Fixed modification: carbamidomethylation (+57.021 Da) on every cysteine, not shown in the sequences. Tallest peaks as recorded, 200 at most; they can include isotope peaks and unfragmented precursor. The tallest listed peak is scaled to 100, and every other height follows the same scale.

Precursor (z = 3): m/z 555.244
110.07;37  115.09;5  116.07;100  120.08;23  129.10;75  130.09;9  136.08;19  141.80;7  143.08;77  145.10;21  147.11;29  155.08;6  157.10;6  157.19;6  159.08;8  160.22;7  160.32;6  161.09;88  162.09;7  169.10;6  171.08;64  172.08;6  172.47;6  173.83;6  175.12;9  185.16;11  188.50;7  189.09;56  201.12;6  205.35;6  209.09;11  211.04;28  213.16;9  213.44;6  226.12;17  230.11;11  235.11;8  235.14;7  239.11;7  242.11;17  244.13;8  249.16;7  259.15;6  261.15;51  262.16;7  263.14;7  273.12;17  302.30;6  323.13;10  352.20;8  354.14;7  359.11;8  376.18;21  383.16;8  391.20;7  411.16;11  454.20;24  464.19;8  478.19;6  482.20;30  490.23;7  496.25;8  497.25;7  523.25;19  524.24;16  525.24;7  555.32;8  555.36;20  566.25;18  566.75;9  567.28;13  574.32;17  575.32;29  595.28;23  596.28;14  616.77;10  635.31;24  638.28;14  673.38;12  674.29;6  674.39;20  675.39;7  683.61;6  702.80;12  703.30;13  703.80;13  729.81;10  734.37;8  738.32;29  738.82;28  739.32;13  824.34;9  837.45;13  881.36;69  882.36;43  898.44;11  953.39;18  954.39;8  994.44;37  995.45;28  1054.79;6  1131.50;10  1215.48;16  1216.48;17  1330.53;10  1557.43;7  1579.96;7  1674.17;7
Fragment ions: imm H = 110.07; imm F = 120.08; y1-18 = 129.10; y1-17 = 130.09; y1 = 147.11; a2 = 161.09; a2 isotope = 162.09; b2-18 = 171.08; b2-18 isotope = 172.08; b2 = 189.09; internal TAG = 230.11; b3-18 = 242.11; y2-17 = 244.13; y2 = 261.15; y2 isotope = 262.16; internal THL = 352.20; internal DTH = 354.14; internal GGED = 359.11; y3 = 376.18; internal GDTH = 411.16; y4 = 523.25; y10^2 = 566.25; y10^2 isotope = 566.75; y11^2 = 616.77; y5 = 638.28; y12^2 = 674.29; y13^2 = 702.80; y13^2 isotope = 703.30; y13^2 2nd isotope = 703.80; y14-17^2 = 729.81; y14^2 = 738.32; y14^2 isotope = 738.82; y14^2 2nd isotope = 739.32; y7 = 824.34; y8 = 881.36; y8 isotope = 882.36; y9 = 994.44; y9 isotope = 995.45; y10 = 1131.50; y12-17 = 1330.53
Hits:
- STAGDTHLGGEDFDNK (99%)
Modified residues: none | Protein match: Heat shock cognate 71 kDa protein (LOC116288647, A0A6P8HFH9) | Residues: 221-236 | Neutral mass: 1662.710 Da | Residues the ladder does not order: S1-T2, G10-E11

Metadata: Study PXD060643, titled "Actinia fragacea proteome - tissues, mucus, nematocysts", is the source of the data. The sample was taken from Actinia fragacea. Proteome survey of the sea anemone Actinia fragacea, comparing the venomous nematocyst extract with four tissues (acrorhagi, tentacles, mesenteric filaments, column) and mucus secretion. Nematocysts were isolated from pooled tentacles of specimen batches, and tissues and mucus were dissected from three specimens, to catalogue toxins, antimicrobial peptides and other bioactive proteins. The digest was prepared with trypsin. The peptides were measured on Q Exactive HF.